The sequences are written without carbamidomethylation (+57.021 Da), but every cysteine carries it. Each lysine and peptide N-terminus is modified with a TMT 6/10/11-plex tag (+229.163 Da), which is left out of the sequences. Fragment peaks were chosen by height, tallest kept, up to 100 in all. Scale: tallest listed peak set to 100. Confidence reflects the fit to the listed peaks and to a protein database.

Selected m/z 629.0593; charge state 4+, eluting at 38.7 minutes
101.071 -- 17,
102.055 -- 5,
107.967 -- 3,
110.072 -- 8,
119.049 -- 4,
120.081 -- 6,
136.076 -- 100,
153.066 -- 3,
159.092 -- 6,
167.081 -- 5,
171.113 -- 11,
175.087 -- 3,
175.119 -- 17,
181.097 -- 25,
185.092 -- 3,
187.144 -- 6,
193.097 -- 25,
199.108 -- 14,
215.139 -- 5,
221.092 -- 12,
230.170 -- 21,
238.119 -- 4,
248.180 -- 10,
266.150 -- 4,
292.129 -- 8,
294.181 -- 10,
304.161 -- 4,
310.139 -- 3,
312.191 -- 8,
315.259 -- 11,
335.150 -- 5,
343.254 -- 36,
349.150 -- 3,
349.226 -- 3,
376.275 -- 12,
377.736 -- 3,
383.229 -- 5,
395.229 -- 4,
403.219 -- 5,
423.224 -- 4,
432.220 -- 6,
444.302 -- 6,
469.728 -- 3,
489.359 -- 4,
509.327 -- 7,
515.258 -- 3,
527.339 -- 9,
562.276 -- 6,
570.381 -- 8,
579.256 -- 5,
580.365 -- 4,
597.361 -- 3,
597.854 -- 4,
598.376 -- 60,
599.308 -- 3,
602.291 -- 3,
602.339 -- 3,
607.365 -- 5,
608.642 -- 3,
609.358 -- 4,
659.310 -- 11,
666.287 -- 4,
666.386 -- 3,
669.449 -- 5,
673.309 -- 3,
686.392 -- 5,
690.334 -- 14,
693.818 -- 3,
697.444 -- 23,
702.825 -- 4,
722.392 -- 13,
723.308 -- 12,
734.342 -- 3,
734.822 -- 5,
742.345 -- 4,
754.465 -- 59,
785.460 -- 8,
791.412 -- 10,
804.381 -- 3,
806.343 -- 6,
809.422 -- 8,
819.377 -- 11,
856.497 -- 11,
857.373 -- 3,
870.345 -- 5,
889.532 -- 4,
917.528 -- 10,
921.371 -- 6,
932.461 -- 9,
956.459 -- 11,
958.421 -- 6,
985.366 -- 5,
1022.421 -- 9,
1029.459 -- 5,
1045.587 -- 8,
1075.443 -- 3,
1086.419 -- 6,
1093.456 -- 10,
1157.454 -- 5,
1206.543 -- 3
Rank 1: IPSAVGYQPTLATDM[+15.9949]GSM[+15.9949]QER, 0.99
Mods: oxidation on M15 and oxidation on M18
Explained intensity: 72%
Bonds covered: 17 of 20
Protein: ATP synthase subunit beta (ATPase, A0AAF0Z413)
Precursor neutral mass: 2512.208 Da
Labelled peaks:
101.071: immonium Q
102.055: immonium E
136.076: immonium Y
167.081: PS-H2O internal
171.113: AV internal
175.119: y1
181.097: PT-H2O internal
185.092: PS internal
187.144: TL-CO internal
193.097: GY-CO internal
199.108: PT internal
215.139: TL internal
221.092: GY internal
230.170: cleaved tag
292.129: YQ internal
294.181: PTL-H2O internal
304.161: y2
312.191: PTL internal
315.259: a1
343.254: b1
349.150: GYQ internal
383.229: PTLA internal
432.220: y3
509.327: b3-H2O
515.258: y4-CH4SO
527.339: b3
570.381: a4
579.256: y4
580.365: b4-H2O
598.376: b4
599.308: PTLATD internal
602.291: y5-CH4SO
659.310: y6-CH4SO
666.287: y5
669.449: a5
697.444: b5
702.825: y13-CH4SO(2+)
723.308: y6
734.822: y13(2+)
754.465: b6
806.343: y7-CH4SO
870.345: y7
889.532: a7
917.528: b7
921.371: y8-CH4SO
958.421: y17(2+)
985.366: y8
1022.421: y9-CH4SO
1045.587: b8
1086.419: y9
1093.456: y10-CH4SO
1157.454: y10
1206.543: y11-CH4SO

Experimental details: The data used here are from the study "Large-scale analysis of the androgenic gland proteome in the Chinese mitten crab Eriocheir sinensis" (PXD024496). The sample under study is from Eriocheir sinensis. Experimental condition: material: androgenic gland. Digest: trypsin. MS/MS on Q Exactive HF, fragmentation by HCD.